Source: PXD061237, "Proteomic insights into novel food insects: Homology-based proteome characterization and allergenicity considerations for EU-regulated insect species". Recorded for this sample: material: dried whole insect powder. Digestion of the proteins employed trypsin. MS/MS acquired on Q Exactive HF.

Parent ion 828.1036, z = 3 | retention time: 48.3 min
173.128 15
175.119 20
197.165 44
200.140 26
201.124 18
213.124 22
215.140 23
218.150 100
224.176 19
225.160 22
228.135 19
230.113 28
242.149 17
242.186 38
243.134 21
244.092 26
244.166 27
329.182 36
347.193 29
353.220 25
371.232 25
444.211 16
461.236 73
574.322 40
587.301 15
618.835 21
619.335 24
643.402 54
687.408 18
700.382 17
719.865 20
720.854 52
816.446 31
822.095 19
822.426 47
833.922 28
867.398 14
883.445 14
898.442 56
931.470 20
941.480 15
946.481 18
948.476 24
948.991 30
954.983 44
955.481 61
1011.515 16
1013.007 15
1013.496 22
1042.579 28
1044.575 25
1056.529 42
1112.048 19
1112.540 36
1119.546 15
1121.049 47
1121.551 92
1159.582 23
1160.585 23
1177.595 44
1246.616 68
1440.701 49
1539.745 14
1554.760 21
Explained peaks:
y2 +AK	218.150
y3 +E	347.193
y4 +N	461.236
y5 +L	574.322
y6 +L	687.408
y7 +E	816.446
y8 +D	931.470
y10 +DL	1159.582
y11 +S	1246.616
y12 +H(+57.02)	1440.701
y12²⁺	720.854
y17²⁺	1013.007
y18²⁺ +S	1056.529
y19²⁺ +E	1121.049
y20²⁺ +L	1177.595
b2 +KL	242.186
b3 +E	371.232
b5 +SE	587.301
b6 +L	700.382
b9 +QTL	1042.579
b10²⁺ +H(+57.02)	618.835
b12²⁺ +SD	719.865
b14²⁺ +LD	833.922
b15²⁺ +E	898.442
b16²⁺ +L	954.983
b17²⁺ +L	1011.515
y2-H2O	200.140
y2-NH3	201.124
y3-H2O	329.182
y4-NH3	444.211
y15-NH3²⁺	883.445
y19-H2O²⁺	1112.048
y19-NH3²⁺	1112.540
b2-H2O	224.176
b2-NH3	225.160
b3-H2O	353.220
p-H2O³⁺	822.095
p-NH3³⁺	822.426
int. TL	215.140
int. LN	228.135
int. QT	230.113
int. LQ	242.149
int. LE	243.134
int. NE	244.092
b10²⁺+i	619.335
b16²⁺+i	955.481
y19²⁺+i	1121.551
y10+i	1160.585
Match: KLESELQTLH(+57.02)SDLDELLNEAK, high
Calculated mass: 2481.2599 Da | Precursor mass error: +11.7 ppm | Explained intensity: 81% | Order not shown by the fragments: Q7-L9, A20-K21